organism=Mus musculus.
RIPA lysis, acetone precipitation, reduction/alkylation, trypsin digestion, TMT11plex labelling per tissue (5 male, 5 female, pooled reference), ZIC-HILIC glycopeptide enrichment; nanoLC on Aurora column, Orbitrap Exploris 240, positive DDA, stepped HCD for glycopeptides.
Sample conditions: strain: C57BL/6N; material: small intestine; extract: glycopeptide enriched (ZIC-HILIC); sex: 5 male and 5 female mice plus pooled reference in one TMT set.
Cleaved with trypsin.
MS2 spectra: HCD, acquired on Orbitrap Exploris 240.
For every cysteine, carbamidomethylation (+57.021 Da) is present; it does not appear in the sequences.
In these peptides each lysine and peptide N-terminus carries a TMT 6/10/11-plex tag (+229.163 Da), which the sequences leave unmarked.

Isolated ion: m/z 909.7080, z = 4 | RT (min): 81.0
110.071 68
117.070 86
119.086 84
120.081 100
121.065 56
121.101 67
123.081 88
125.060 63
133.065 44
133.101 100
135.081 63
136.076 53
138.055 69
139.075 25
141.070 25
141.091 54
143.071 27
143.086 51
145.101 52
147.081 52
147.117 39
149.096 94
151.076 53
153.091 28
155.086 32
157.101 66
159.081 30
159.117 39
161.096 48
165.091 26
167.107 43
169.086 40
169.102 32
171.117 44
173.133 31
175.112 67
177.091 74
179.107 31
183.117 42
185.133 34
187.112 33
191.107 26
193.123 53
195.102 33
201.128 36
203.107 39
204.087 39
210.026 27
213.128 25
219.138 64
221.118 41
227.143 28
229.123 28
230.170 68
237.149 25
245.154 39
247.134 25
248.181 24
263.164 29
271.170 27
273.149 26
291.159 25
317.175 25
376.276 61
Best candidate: LADQCTGLQGFLVFHSFGGGTGSGFTSLLM(+15.99)ER
Estimated confidence: 60%
Close rivals: QNVTIM(+15.99)DHHTASESFMKHMQNEYRAR, probability 10%
Observed mass: 3634.803 Da
Fragment annotation, assuming the first: immonium H 110.071 | immonium F 120.081 | cleaved tag 230.170